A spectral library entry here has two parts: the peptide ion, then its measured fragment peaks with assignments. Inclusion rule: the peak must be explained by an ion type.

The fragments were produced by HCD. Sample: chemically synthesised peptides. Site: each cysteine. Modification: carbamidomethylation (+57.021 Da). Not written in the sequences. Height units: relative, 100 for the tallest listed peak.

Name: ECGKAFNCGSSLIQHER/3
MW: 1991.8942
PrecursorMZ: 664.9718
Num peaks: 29
133.043 3 C(cam) immonium
175.119 7 y(1)
186.124 5 int(GK)
272.069 5 b(2)-H2O
290.080 7 b(2)
304.161 6 y(2)
341.685 6 y(5)++
398.227 3 y(6)++
441.220 14 y(3)
441.743 7 y(7)++
485.259 3 y(8)++
513.771 3 y(9)++
528.224 4 b(5)-H2O
569.279 33 y(4)
590.728 4 b(11)-H2O++
593.786 7 y(10)++
621.957 8 y(16)+++
622.290 10 y(16)+++ M+1
650.806 5 y(11)++
658.968 100 precursor-H2O+++
675.292 5 b(6)-H2O
682.363 30 y(5)
724.340 7 y(12)++
759.860 17 y(13)++
795.448 11 y(6)
852.418 20 y(15)++
882.479 15 y(7)
969.510 9 y(8)
1026.534 9 y(9)
Reliability: 0.99

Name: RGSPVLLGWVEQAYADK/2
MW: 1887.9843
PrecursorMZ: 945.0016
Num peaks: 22
129.102 30 y(1)-H2O
147.113 34 y(1)
262.139 48 y(2)
333.176 38 y(3)
496.240 44 y(4)
497.283 21 b(5)
567.276 20 y(5)
610.366 23 b(6)
695.336 18 y(6)
697.383 32 b(13)++
723.449 42 b(7)
780.473 20 b(8)
935.989 55 precursor-H2O++
936.492 100 precursor-NH3++
966.553 42 b(9)
1065.625 36 b(10)
1194.665 39 b(11)
1322.723 25 b(12)
1393.756 35 b(13)
1556.813 33 b(14)
1627.862 27 b(15)
1742.883 28 b(16)
Reliability: 0.99

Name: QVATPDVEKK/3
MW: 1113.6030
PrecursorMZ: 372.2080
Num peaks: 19
129.102 24 y(1)-H2O
130.087 7 y(1)-NH3
145.097 6 int(AT-CO)
147.113 10 y(1)
173.092 9 int(AT)
200.140 6 a(2)
211.108 6 b(2)-NH3
252.162 10 y(4)++
275.207 6 y(2)
358.203 59 y(6)++
366.205 100 precursor-H2O+++
382.209 10 b(4)-H2O
404.251 6 y(3)
435.240 13 y(8)-H2O++
444.246 19 y(8)++
503.320 7 y(4)
594.290 7 b(6)-H2O
618.346 6 y(5)
715.399 18 y(6)
Reliability: 0.99